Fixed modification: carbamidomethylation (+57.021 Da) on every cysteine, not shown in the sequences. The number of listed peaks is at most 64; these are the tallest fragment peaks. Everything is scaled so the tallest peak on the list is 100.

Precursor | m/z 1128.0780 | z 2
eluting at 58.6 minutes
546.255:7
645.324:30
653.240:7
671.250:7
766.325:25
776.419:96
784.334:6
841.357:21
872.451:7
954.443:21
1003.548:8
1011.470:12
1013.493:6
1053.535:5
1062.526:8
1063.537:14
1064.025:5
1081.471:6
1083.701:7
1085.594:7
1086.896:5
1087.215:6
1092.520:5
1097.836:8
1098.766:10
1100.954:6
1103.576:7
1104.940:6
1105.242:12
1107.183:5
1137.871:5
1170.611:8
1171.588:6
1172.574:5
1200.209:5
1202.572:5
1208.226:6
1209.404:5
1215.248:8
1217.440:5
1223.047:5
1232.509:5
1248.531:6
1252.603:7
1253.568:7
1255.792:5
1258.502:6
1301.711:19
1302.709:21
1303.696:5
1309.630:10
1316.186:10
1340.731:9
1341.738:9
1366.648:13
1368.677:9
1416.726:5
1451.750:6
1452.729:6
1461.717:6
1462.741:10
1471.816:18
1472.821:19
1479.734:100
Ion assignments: none
Proposed peptides: unassigned
Measured neutral mass: 2254.141 Da

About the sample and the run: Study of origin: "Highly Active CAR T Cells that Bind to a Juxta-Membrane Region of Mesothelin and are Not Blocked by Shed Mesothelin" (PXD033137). Taxon: Homo sapiens. Conditions of this sample: material: ascites fluid; extract: anti-mesothelin immunoaffinity purified shed mesothelin, trypsin digest; fraction: fraction 5. The protease used was trypsin. For these measurements the instrument was Orbitrap Fusion.